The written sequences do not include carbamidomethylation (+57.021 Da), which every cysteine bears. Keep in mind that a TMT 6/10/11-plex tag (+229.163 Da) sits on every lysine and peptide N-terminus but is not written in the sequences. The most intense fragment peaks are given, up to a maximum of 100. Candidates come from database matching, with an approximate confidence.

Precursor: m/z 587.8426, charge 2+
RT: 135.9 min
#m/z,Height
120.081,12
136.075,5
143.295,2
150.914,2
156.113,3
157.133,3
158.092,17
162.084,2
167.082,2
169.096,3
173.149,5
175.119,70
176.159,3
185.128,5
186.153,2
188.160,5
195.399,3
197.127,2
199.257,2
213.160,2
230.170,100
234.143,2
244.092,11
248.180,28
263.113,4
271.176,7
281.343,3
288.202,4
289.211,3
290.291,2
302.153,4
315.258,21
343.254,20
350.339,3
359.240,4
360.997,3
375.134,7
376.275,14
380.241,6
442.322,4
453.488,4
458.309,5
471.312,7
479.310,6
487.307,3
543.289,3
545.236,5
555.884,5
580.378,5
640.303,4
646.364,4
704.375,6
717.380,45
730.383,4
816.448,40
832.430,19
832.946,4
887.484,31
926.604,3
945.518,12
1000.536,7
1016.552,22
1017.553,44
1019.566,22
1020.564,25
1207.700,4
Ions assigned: 175.119 y1 +R; 288.202 y2 +I; 359.240 y3 +A; 458.309 y4 +V; 704.375 y6 +DM; 832.430 y7 +Q; 343.254 b1 +I; 471.312 b2 +Q; 717.380 b4 +DM; 816.448 b5 +V; 887.484 b6 +A; 158.092 y1-17; 271.176 y2-17; 315.258 a1; 302.153 internal-MVA; 375.134 internal-QDM; 230.170 tag ion
Peptide matches:
- IQDMVAIR 99%
PTMs: only the fixed ones | Error: -3.1 ppm | Share of listed intensity explained: 55% | Bond coverage: 6 of 7 | Protein match: E3 ubiquitin-protein ligase UBR4 (UBR4, Q5T4S7) | Protein positions: 2211-2218 | Protein's organism: Homo sapiens | Observed mass: 1173.671 Da | Order not shown by the fragments: D3-M4

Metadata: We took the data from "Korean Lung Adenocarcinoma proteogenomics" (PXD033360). Organism of origin: Homo sapiens. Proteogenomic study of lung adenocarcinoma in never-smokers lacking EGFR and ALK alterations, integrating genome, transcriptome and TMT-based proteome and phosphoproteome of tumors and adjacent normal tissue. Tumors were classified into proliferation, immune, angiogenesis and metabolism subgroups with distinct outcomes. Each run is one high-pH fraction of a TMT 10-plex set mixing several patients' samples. Sample details: material: lung tissue; clinical group: never-smoker lung adenocarcinoma without EGFR or ALK alteration; extract: tryptic peptides, high-pH reversed-phase fraction, global proteome; fraction: 6. The protease used was trypsin. The spectra come from Q Exactive, and fragmentation was by HCD.